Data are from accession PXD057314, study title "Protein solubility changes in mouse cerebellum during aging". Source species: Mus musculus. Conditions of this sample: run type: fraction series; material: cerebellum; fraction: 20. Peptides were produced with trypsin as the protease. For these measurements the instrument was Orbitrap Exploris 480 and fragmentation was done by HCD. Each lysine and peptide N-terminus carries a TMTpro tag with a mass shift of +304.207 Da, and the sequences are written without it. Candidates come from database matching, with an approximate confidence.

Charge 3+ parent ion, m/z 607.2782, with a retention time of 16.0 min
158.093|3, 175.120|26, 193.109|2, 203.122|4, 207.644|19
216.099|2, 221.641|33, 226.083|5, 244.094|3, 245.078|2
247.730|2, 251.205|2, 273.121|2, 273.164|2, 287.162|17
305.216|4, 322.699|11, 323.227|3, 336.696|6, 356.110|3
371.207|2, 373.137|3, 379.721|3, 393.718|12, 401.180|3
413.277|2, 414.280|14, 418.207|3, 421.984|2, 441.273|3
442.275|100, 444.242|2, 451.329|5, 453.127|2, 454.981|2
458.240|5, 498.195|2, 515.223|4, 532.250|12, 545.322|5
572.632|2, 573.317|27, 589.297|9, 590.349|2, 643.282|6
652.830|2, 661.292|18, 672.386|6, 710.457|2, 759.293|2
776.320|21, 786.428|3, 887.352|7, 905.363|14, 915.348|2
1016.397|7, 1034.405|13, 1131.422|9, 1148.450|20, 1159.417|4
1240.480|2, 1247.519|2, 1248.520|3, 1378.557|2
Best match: HMVNEEDENQDR (fairly high)
Backbone bonds with an ion: 10 of 11 | Protein match: Nexilin (Nexn, Q7TPW1) | Residues: 218-229
Fragment ions: 158.093 -> y1-NH3, 175.120 -> y1, 216.099 -> internal NE-CO, 221.641 -> b1++, 226.083 -> internal NE-H2O, 244.094 -> internal NE, 245.078 -> internal ED, 273.121 -> y2-NH3, 287.162 -> b2++, 305.216 -> cleaved tag, 336.696 -> b3++, 373.137 -> internal NEE, 393.718 -> b4++, 401.180 -> y3-NH3, 414.280 -> a1, 418.207 -> y3, 442.275 -> b1, 458.240 -> b5++, 515.223 -> y4-NH3, 532.250 -> y4, 545.322 -> a2, 573.317 -> b2, 643.282 -> y5-H2O, 661.292 -> y5, 672.386 -> b3, 759.293 -> y6-NH3, 776.320 -> y6, 786.428 -> b4, 887.352 -> y7-H2O, 905.363 -> y7, 1016.397 -> y8-H2O, 1034.405 -> y8, 1131.422 -> y9-NH3, 1148.450 -> y9, 1247.519 -> y10, 1248.520 -> y10 M+1, 1378.557 -> y11